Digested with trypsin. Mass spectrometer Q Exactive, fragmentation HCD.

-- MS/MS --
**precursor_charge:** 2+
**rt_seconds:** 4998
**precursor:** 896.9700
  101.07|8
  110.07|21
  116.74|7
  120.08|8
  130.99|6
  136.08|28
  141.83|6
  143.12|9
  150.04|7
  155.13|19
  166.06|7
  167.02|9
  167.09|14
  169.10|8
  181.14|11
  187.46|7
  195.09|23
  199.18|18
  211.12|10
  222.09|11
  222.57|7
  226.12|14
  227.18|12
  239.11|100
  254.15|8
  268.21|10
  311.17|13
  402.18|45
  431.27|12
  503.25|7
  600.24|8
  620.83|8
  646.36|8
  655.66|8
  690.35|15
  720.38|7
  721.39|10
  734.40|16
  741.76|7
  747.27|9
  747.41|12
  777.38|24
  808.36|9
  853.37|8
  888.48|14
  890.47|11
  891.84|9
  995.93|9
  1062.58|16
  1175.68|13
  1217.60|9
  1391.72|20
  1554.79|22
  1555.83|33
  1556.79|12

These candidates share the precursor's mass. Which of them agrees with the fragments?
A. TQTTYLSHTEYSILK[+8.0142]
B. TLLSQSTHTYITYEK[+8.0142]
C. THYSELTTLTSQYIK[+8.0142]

Select C (THYSELTTLTSQYIK[+8.0142]). Matched ions (b and y): 2 for A, 1 for B and 10 for C.

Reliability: very high
Ions assigned: 155.13 = y1; 268.21 = y2; 431.27 = y3; 646.36 = y5; 747.41 = y6; 1062.58 = y9; 1175.68 = y10; 1554.79 = y13; 239.11 = b2; 402.18 = b3; 600.24 = b5-18; 211.12 = a2; 101.07 = immonium Q; 110.07 = immonium H; 136.08 = immonium Y